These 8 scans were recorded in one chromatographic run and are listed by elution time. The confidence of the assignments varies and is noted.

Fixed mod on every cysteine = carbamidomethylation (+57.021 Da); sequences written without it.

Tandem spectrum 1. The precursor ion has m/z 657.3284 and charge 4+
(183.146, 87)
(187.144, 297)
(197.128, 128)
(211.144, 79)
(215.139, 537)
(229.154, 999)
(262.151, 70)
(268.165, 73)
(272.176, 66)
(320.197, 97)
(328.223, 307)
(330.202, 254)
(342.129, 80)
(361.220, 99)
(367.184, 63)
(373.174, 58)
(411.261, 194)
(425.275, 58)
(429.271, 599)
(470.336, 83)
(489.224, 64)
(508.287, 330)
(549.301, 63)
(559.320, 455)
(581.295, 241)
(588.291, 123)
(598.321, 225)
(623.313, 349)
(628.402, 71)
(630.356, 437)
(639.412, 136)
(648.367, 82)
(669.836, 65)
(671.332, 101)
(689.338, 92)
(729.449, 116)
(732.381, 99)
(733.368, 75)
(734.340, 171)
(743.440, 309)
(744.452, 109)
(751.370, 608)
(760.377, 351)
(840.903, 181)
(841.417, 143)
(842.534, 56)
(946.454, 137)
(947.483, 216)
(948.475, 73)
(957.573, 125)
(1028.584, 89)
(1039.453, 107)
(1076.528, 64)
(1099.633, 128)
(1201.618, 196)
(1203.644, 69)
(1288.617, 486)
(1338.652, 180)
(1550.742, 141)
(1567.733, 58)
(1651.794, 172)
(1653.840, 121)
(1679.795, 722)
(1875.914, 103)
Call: SRGGMVTAWLAAHPDEPVQDFVSR
How sure: confident
Annotation: y_2 262.151, PDE internal 342.129, y_3 361.220, y_6-H2O++ 367.184, b_5 489.224, y_4 508.287, b_6 588.291, y_5 623.313, b_13++ 669.836, b_7-H2O 671.332, b_7 689.338, a_8 732.381, y_6-H2O 733.368, y_6-NH3 734.340, y_6 751.370, b_8 760.377, b_9 946.454, y_8 947.483, y_9 1076.528, b_12 1201.618, y_11 1288.617, b_13 1338.652, b_15 1550.742, y_14 1567.733, a_16 1651.794, b_16 1679.795, b_18 1875.914
Likely interfering peptide: LTAADLTGTPLLK/2 at m/z 657.39, with b_2 215.139, y_4 470.336, y_6 628.402, y_7 729.449, y_8 842.534, y_11 1099.633

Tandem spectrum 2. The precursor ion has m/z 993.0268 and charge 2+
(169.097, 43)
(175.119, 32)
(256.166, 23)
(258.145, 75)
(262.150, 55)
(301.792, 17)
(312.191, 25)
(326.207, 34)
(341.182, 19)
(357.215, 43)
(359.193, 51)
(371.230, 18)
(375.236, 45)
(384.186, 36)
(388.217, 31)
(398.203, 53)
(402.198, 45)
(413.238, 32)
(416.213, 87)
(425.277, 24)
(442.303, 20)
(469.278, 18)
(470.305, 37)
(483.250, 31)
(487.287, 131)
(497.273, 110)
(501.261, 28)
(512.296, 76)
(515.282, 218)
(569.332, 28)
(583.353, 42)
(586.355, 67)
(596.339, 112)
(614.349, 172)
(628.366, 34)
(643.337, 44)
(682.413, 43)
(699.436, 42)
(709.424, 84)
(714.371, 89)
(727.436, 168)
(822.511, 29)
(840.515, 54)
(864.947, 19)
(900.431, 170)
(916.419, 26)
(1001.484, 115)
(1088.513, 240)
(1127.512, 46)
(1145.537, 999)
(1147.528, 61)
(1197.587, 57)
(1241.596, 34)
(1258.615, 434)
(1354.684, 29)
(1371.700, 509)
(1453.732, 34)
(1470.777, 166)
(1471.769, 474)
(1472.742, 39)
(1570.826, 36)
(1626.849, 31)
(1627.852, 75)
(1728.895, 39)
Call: SGITGVVLLGSTGEAMHLSR
How sure: confident
Annotation: y_1 175.119, GVV internal 256.166, b_3 258.145, y_2 262.150, b_4-H2O 341.182, TGVV internal 357.215, b_4 359.193, ITGV internal 371.230, y_3 375.236, a_5 388.217, b_5-H2O 398.203, b_5 416.213, a_6 487.287, b_6-H2O 497.273, y_4 512.296, b_6 515.282, a_7 586.355, b_7-H2O 596.339, b_7 614.349, y_5 643.337, a_8 699.436, b_8-H2O 709.424, y_6 714.371, b_8 727.436, b_9-H2O 822.511, b_9 840.515, y_8 900.431, y_9 1001.484, y_10 1088.513, y_11-H2O 1127.512, y_11 1145.537, y_12-NH3 1241.596, y_12 1258.615, y_13-NH3 1354.684, y_13 1371.700, y_14-NH3 1453.732, y_14 1470.777, y_16 1626.849

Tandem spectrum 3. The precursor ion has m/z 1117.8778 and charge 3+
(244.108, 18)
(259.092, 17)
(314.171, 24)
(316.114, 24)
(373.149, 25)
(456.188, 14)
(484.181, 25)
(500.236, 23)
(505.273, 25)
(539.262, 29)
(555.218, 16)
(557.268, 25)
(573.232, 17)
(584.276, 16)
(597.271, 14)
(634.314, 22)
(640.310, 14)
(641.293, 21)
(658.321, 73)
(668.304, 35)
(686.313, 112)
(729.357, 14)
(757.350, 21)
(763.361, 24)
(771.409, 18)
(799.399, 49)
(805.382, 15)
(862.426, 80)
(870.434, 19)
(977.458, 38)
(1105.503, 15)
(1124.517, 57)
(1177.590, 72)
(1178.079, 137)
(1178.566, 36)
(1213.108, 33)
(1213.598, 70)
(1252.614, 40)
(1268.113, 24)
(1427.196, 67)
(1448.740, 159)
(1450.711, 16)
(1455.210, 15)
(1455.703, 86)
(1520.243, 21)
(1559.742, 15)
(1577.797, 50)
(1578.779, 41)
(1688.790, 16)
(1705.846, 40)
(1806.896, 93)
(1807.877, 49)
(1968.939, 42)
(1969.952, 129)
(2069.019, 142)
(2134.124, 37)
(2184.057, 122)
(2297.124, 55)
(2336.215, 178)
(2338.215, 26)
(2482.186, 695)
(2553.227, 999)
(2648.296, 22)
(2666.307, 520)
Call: ALEEGWIAGAGIDVYTQEPVKFDVEESTAAR
How sure: fairly confident
Annotation: GW internal 244.108, EE internal 259.092, b_3 314.171, EEG internal 316.114, EGW internal 373.149, b_5 500.236, y_5 505.273, y_6 634.314, a_6 658.321, b_6-H2O 668.304, b_6 686.313, y_7 763.361, a_7 771.409, b_7 799.399, y_8 862.426, b_8 870.434, y_9 977.458, y_10 1124.517, y_21++ 1177.590, y_22++ 1213.108, y_11 1252.614, y_24-H2O++ 1268.113, y_13 1448.740, y_27++ 1455.210, y_14-H2O 1559.742, y_14 1577.797, y_15-NH3 1688.790, y_15 1705.846, y_16 1806.896, y_17 1969.952, y_18 2069.019, y_19 2184.057, y_20 2297.124, y_23 2482.186, y_24 2553.227, y_25-H2O 2648.296, y_25 2666.307

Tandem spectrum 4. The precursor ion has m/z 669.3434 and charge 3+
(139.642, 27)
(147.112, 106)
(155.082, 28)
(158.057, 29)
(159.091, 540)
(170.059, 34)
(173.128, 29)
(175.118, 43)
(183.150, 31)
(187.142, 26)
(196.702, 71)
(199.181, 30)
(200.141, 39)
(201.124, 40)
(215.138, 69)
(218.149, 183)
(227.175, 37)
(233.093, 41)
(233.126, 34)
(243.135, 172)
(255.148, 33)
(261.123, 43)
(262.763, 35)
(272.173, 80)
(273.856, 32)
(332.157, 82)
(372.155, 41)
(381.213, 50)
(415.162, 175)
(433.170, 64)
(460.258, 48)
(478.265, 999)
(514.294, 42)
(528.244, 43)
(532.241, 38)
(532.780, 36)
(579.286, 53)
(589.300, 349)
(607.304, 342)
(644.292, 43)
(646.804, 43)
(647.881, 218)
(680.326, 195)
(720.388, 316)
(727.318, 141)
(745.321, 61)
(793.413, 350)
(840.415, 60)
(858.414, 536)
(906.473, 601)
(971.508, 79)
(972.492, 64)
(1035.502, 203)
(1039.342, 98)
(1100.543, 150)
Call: AKDEEATLLEWLEPYAK
How sure: confident
Annotation: y_1 147.112, imm W 159.091, TL-CO internal 187.142, LL-CO internal 199.181, b_2 200.141, y_2-NH3 201.124, TL internal 215.138, y_2 218.149, LL internal 227.175, PY-CO internal 233.126, LE internal 243.135, PY internal 261.123, PYA internal 332.157, y_3 381.213, y_4-H2O 460.258, y_4 478.265, y_5-H2O 589.300, y_5 607.304, b_6 644.292, y_6 720.388, b_7-H2O 727.318, b_8-H2O 840.415, b_8 858.414, y_7 906.473, b_9 971.508, y_8 1035.502, b_10 1100.543

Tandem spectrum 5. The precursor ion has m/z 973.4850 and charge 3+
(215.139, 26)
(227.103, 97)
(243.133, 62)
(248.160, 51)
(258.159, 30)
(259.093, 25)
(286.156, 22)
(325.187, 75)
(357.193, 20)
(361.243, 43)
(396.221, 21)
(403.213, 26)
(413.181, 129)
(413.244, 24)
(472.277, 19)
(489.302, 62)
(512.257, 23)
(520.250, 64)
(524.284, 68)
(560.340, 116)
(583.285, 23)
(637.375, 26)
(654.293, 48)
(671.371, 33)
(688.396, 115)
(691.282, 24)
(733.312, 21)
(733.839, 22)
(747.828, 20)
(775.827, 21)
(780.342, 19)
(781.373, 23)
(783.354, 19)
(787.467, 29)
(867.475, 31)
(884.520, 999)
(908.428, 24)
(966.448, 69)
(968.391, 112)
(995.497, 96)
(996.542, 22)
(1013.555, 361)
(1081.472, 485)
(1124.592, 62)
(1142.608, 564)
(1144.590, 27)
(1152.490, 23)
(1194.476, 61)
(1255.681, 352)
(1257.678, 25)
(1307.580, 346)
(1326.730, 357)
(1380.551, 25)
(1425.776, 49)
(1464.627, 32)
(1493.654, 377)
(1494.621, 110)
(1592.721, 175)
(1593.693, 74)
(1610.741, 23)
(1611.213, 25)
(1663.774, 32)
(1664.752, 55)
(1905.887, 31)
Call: IGPDHPYWDPEWVALEEPVQAQLTK
How sure: confident
Annotation: LT internal 215.139, PE internal 227.103, LE internal 243.133, y_2 248.160, WV-CO internal 258.159, EE internal 259.093, WV internal 286.156, PVQ internal 325.187, WVA internal 357.193, y_3 361.243, PVQA internal 396.221, PEW internal 413.181, y_4-NH3 472.277, y_4 489.302, b_5 520.250, PVQAQ internal 524.284, y_5 560.340, PEWVA internal 583.285, b_11++ 654.293, y_6-NH3 671.371, y_6 688.396, y_7 787.467, y_8 884.520, b_8 966.448, y_9-NH3 996.542, y_9 1013.555, b_9 1081.472, y_10-H2O 1124.592, y_10 1142.608, y_11 1255.681, b_11 1307.580, y_12 1326.730, y_13 1425.776, b_12 1493.654, b_13 1592.721, b_14 1663.774, b_16 1905.887

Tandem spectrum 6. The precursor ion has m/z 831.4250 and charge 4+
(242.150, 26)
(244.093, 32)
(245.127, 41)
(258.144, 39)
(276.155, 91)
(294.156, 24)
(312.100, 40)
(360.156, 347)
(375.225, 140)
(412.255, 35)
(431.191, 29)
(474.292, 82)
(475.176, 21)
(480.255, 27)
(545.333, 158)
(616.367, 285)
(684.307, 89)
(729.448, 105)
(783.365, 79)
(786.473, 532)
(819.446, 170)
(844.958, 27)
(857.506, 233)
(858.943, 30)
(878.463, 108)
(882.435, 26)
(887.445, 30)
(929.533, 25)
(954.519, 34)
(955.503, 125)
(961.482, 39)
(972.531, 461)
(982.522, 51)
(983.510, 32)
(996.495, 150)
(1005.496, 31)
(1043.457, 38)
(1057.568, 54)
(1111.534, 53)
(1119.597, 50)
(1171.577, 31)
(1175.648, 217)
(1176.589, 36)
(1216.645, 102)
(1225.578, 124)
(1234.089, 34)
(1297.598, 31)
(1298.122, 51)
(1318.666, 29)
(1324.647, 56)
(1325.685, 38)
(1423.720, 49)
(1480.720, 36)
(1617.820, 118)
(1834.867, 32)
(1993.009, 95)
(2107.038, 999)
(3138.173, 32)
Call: GIRPFTFYEGGVVGHVGFADPFDAGLAAVVEK
How sure: confident
Annotation: AGL internal 242.150, EGG internal 244.093, PF internal 245.127, y_2-H2O 258.144, y_2 276.155, VGH internal 294.156, DPF internal 360.156, y_3 375.225, FADP internal 431.191, y_4 474.292, y_5 545.333, y_6 616.367, y_7 729.448, y_8 786.473, b_7 819.446, y_9 857.506, b_16++ 858.943, b_17-H2O++ 878.463, b_17++ 887.445, y_10-H2O 954.519, y_10-NH3 955.503, y_10 972.531, b_8 982.522, b_29+++ 983.510, b_19++ 996.495, y_11 1119.597, y_12 1216.645, b_11 1225.578, b_12 1324.647, b_13 1423.720, b_15 1617.820, b_20 2107.038

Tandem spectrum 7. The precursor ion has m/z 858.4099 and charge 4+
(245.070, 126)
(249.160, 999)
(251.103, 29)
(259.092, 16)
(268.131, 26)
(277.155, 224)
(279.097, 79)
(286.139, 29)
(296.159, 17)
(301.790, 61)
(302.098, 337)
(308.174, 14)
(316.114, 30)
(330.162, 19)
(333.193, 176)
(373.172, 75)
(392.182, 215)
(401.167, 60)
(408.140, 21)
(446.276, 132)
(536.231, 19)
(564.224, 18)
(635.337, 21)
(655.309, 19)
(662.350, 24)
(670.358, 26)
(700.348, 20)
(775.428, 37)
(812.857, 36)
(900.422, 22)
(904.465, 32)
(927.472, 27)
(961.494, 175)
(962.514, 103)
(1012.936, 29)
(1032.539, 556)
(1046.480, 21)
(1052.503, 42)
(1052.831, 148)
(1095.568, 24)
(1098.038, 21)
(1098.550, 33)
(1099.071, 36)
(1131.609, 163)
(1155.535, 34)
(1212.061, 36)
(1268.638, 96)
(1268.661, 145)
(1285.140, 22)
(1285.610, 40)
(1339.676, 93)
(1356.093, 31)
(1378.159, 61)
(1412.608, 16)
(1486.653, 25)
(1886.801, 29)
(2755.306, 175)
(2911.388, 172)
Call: LYDEGVGEEEDGEKLDEALAHVAGELTDLWK
How sure: fairly confident
Annotation: a_2 249.160, YD-CO internal 251.103, EE internal 259.092, EGV-H2O internal 268.131, b_2 277.155, YD internal 279.097, EGV internal 286.139, DEG internal 302.098, AHV internal 308.174, GEE internal 316.114, y_2 333.193, b_3 392.182, DEGV internal 401.167, YDE internal 408.140, y_3 446.276, y_5 662.350, y_12++ 670.358, y_6 775.428, y_7 904.465, y_8 961.494, y_9 1032.539, b_19++ 1046.480, y_10 1131.609, y_11 1268.661, y_12 1339.676

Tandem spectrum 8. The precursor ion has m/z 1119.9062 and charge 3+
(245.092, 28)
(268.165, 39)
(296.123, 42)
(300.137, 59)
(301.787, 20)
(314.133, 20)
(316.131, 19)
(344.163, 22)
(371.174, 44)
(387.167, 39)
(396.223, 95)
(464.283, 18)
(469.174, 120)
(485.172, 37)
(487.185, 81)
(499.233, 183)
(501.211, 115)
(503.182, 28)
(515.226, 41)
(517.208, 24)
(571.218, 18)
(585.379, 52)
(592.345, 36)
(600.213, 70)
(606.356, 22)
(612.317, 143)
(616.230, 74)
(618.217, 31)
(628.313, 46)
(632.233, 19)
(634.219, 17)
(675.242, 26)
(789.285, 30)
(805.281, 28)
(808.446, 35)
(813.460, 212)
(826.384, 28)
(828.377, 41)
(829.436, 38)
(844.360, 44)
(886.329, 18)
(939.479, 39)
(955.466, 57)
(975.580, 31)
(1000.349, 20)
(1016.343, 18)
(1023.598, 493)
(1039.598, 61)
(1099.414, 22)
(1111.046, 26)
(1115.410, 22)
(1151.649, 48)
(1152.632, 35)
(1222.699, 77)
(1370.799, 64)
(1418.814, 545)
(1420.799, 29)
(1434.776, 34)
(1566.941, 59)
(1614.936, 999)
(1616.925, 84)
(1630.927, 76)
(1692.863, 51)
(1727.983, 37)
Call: [+42.0106]-MDPTMGNPM[+15.9949]VPMAAQIPVPVAQPIPMPVLTR
How sure: tentative
Other possibilities: [+42.0106]-MDPTMGNPMVPM[+15.9949]AAQIPVPVAQPIPMPVLTR [tentative]
The peaks do not settle the modification site.
Annotation (best match): PM[+15.9949] internal 245.092, PVA internal 268.165, DPT-H2O internal 296.123, PMA internal 300.137, DPT internal 314.133, PM[+15.9949]V internal 344.163, PMAA internal 371.174, PTMG internal 387.167, PVAQ internal 396.223, PVPVA internal 464.283, b_4-H2O 469.174, b_4 487.185, PMAAQ internal 499.233, PTMGN internal 501.211, y_5 585.379, PVPVAQ internal 592.345, b_5-H2O 600.213, PVAQPI internal 606.356, PMAAQI internal 612.317, b_5 618.217, b_6 675.242, b_7 789.285, y_7 813.460, b_8 886.329, b_9-NH3 1016.343, y_9 1023.598, b_10-NH3 1115.410, y_10 1151.649, y_11 1222.699, y_13 1418.814, y_15 1614.936, y_16 1727.983

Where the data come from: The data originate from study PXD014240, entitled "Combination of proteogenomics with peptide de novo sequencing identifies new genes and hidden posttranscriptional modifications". The material is from Sordaria macrospora. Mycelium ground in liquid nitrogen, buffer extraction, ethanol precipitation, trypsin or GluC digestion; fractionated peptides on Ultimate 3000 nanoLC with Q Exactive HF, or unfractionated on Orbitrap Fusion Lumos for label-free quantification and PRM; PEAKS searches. Sample details: strain: R19027 (wild type); genotype: wild type; genome: PRJNA391581; material: mycelium; time: 7 days; medium: BMM liquid medium; method: trypsin digestion, pH 8. Digestion of the proteins employed trypsin.